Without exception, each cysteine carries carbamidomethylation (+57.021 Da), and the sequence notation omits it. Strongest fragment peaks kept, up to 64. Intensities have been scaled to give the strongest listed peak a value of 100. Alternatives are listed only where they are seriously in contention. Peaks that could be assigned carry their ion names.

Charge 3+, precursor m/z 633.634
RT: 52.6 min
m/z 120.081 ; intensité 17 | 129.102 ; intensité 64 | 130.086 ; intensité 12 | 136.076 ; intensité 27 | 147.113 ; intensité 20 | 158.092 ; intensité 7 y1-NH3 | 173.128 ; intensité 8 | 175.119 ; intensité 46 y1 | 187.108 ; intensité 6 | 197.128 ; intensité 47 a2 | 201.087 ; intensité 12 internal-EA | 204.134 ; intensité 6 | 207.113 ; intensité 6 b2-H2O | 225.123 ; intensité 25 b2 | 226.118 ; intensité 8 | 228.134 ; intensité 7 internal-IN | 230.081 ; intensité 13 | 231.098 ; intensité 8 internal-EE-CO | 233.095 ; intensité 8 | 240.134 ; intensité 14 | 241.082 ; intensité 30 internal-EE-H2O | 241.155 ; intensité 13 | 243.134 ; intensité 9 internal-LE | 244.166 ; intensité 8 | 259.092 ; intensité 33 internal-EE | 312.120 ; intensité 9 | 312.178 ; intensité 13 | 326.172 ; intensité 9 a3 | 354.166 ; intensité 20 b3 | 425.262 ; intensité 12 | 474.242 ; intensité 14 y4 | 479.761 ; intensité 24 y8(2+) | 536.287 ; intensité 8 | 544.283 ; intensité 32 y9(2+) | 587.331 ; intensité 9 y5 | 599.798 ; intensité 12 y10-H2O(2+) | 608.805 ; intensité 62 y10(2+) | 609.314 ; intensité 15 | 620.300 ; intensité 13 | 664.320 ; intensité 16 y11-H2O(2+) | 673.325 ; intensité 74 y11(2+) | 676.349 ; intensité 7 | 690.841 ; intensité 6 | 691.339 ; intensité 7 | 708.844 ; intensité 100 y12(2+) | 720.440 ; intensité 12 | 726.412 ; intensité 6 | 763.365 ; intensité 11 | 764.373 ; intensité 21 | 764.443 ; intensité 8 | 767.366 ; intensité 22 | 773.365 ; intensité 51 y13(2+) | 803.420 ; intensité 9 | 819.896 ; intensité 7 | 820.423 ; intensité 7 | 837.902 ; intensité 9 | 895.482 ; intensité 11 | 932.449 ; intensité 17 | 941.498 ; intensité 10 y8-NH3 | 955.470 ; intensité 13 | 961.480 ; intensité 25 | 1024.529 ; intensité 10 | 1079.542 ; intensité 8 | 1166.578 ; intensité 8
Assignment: (pyro)-QLEEAEEESQRINANR
Probability correct: 99%
Mods: cyclisation to pyroglutamate on the N-terminus
Monoisotopic mass: 1897.8766 Da
Share of listed intensity explained: 56%
Species: Homo sapiens

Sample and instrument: The origin of the sample is Homo sapiens. The digest was prepared with trypsin. The data were collected using HCD fragmentation.